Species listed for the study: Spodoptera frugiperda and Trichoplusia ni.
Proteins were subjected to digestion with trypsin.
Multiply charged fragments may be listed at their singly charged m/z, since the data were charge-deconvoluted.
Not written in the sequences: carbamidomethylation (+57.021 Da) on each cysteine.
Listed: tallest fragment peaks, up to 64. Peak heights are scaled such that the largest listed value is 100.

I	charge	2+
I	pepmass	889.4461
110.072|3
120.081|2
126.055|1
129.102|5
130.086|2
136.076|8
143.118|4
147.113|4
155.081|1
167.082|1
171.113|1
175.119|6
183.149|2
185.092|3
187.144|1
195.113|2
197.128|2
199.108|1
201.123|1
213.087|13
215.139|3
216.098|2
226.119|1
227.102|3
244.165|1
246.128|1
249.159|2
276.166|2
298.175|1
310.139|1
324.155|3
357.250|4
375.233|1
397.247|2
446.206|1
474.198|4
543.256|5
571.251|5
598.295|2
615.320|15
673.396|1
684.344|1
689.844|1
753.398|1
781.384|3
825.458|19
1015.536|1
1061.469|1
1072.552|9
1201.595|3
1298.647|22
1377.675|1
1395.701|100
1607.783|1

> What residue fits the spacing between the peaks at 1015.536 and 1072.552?
They sit 57.016 apart, and that matches glycine (G) (residue mass 57.021).

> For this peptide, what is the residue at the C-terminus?
Residue: arginine (R).

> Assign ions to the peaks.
{"143.118": "a2", "171.113": "b2", "175.119": "y1", "185.092": "internal-PD-CO", "195.113": "internal-PP", "199.108": "internal-PE-CO", "213.087": "internal-PD", "227.102": "internal-PE", "276.166": "y2", "310.139": "internal-PDP", "324.155": "internal-PPE", "474.198": "internal-PEGW(kyn)", "571.251": "internal-PPEGW(kyn)", "598.295": "y5-NH3", "615.320": "y5", "689.844": "y12-NH3++", "825.458": "y7", "1015.536": "y8", "1072.552": "y9", "1201.595": "y10", "1298.647": "y11", "1395.701": "y12", "1607.783": "y14"}

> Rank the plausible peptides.
GIPDPPEGW(kyn)PIPNQTR (confidence 90%)

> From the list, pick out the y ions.
y1, y2, y5, y7, y8, y9, y10, y11, y12 and y14.

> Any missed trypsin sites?
The peptide contains none.

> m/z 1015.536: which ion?
Peak at m/z 1015.536, assigned y8: the last 8 residues (WPIPNQTR), charge 1+.

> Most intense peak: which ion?
The annotation at m/z 1395.701 is y12, which stands for the last 12 residues (PPEGWPIPNQTR), charge 1+.